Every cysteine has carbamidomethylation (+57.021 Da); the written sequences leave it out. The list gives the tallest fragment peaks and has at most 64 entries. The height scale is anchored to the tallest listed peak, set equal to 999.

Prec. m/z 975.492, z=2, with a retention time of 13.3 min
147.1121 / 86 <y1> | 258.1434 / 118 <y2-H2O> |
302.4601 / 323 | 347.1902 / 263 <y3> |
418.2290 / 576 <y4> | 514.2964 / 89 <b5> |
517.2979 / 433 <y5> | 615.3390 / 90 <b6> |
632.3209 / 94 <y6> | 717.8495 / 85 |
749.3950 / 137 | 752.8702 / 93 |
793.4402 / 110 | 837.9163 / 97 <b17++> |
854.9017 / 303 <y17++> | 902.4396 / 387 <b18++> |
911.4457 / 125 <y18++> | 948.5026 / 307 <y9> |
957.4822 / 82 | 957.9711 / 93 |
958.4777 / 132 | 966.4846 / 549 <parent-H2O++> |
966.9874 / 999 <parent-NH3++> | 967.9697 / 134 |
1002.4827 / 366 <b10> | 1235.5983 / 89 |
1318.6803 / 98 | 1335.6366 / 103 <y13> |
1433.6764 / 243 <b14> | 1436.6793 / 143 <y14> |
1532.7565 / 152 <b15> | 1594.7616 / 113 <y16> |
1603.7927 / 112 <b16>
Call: KLNGTTTNGDSTKDVAAEK (99%)
Calculated mass: 1948.9702 Da
Share of listed intensity explained: 81%
Observed mass: 1948.969 Da
Stretches of unproven order: G4-T5, T7-D10, S11-K13

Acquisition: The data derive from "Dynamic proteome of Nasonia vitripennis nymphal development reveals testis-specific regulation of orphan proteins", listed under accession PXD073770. Species: Nasonia vitripennis. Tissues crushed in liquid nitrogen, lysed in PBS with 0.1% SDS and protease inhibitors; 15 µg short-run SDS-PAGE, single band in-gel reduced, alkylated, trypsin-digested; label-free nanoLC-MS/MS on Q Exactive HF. Cleaved with trypsin. The spectra were recorded on Q Exactive HF.